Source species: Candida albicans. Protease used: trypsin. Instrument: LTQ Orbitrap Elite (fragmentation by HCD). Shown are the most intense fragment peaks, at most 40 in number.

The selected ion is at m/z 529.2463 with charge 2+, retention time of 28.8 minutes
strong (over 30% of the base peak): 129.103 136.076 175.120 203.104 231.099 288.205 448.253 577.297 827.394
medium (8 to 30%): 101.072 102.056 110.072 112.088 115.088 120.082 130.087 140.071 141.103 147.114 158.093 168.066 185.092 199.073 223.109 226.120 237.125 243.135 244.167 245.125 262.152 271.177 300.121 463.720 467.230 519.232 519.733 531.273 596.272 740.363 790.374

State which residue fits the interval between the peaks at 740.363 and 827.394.
Subtraction gives 87.031, which matches the residue mass of serine (S) (87.032).

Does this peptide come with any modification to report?
The answer is no.

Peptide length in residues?
9 residues.

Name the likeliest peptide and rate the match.
TESYESVSR (prob. 99%)

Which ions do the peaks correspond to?
immonium E 102.056, immonium R-NH3 112.088, immonium Y 136.076, y1-NH3 158.093, y1 175.120, a2 203.104, b2 231.099, y2-NH3 245.125, y2 262.152, b3-H2O 300.121, y4 448.253, y5 577.297, y6 740.363, y7 827.394